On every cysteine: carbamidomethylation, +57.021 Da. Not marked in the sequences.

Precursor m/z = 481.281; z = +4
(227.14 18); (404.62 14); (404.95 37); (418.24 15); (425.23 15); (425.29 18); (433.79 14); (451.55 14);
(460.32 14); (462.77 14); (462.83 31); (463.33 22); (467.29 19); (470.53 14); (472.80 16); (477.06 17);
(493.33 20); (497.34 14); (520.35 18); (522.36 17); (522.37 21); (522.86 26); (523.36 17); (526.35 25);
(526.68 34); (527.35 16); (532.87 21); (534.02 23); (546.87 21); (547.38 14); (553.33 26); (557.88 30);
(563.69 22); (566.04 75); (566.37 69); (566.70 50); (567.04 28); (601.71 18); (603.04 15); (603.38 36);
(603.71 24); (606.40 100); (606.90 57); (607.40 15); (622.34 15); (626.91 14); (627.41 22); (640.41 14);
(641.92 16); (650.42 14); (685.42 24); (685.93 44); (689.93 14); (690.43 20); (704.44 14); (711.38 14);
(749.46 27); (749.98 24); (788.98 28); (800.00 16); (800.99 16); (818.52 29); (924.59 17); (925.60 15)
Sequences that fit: {"PEPTKSAPAPKKGSKKAVT": "99%"}
Mods: none
Monoisotopic mass: 1921.0997 Da
Matched intensity: 35%
Backbone bonds with an ion: 11 of 18
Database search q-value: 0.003
From protein: Histone H2B type 1-D (H2BC5, P58876)
Protein positions: 2-20
Species: Homo sapiens
Precursor neutral mass: 1921.095 Da
Cleavage: one end was not made by the enzyme
Order not fixed by the main ion series: P1-E2, P10-K11, G13-K15, K16-T19
Assigned peaks:
227.14  b2+
404.95  b8++ or y12+++
418.24  y4+
425.29  b4+
477.06  p-H2O++++
522.37  y10++
553.33  b5+
557.88  y11++
566.04  y17+++
606.40  y12++
622.34  b6-H2O+
640.41  b6+
641.92  y13++
685.42  y14++
690.43  y7+
711.38  b7+
749.46  y15++
800.00  y16++
818.52  y8+

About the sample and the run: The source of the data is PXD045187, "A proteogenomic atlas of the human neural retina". Biological source: Homo sapiens. Experimental condition: material: neural retina; clinical group: healthy (no visual impairment). Digestion enzyme: chymotrypsin. Instrument of acquisition: timsTOF Pro 2. The fragment scans are low resolution (about ±0.5 m/z).